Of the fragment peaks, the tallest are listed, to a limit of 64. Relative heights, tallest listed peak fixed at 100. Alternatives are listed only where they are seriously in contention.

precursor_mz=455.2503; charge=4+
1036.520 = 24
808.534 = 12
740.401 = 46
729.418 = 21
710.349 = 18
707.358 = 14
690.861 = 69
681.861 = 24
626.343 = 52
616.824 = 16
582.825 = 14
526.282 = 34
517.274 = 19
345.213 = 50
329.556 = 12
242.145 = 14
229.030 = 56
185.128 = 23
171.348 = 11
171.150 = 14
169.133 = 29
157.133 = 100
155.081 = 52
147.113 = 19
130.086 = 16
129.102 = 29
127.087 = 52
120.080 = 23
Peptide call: ALGPVESLQGHLRDPTK, secure
Calculated mass: 1816.9795 Da
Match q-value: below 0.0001
From protein: Lethal(2) giant larvae protein homolog 1 (LLGL1, Q15334)
Neutral mass: 1816.972 Da
Order not fixed by the main ion series: A1-L2, G3-P4, Q9-H11, L12-D14, P15-T16
Peak assignments: 127.087 is internal-GP-CO, 129.102 is y1-H2O, 130.086 is y1-NH3, 147.113 is y1, 155.081 is internal-GP, 157.133 is a2, 185.128 is b2, 345.213 is y3, 517.274 is y9-H2O^2, 526.282 is y9^2, 582.825 is y10^2, 626.343 is y11^2, 681.861 is y12-H2O^2, 690.861 is y12^2, 729.418 is y6, 740.401 is y13^2

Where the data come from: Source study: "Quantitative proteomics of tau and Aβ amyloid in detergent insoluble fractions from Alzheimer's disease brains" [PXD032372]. The sample is from Homo sapiens. Proteins were digested with trypsin. Spectra were acquired by HCD fragmentation; the instrument was Orbitrap Eclipse.